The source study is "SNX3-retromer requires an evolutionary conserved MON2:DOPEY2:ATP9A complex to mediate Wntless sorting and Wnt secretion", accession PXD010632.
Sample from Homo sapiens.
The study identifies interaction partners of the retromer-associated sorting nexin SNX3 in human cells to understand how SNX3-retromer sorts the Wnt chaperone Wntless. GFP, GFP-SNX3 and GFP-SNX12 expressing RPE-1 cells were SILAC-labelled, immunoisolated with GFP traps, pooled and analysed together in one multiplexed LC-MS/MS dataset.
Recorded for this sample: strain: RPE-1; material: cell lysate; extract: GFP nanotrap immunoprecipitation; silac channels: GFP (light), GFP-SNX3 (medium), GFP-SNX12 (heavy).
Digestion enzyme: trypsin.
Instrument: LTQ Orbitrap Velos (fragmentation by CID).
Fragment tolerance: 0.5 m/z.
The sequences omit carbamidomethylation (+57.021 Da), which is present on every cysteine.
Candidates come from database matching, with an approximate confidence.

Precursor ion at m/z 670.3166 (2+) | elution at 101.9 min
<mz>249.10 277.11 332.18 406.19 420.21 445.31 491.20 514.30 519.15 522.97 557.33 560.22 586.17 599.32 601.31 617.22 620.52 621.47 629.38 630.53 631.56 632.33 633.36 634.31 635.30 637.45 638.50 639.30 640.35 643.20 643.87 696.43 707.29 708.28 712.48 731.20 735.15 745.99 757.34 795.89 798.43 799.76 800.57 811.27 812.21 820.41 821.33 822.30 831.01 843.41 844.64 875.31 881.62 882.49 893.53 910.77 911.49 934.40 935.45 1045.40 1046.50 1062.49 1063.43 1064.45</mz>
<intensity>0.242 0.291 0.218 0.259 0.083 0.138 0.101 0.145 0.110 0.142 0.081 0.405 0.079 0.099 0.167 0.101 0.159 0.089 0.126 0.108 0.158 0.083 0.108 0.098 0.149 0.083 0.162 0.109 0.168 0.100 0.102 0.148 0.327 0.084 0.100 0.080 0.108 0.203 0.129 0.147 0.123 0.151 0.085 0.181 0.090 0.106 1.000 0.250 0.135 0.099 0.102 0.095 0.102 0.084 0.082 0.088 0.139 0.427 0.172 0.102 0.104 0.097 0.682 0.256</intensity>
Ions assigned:
y2: 332.18
y3: 445.31
y4: 560.22
y5: 707.29
y6: 821.33
y7: 934.40
y8: 1063.43
b2: 277.11
b3: 406.19
b4: 519.15
a2: 249.10
a4: 491.20
y5 iso1: 708.28
y6 iso1: 822.30
y7 iso1: 935.45
y8 iso1: 1064.45
Best candidate: FEELNM[Oxidation]DLFR[Label:13C(6)15N(4)]
Posterior probability: 99%
Next best: none
Modified residues: oxidation on M6 and a heavy SILAC label on R10
Molecular formula: C53[13C]6H88N10[15N]4O19S
Backbone bonds with an ion: 7 of 9
Measured neutral mass: 1338.619 Da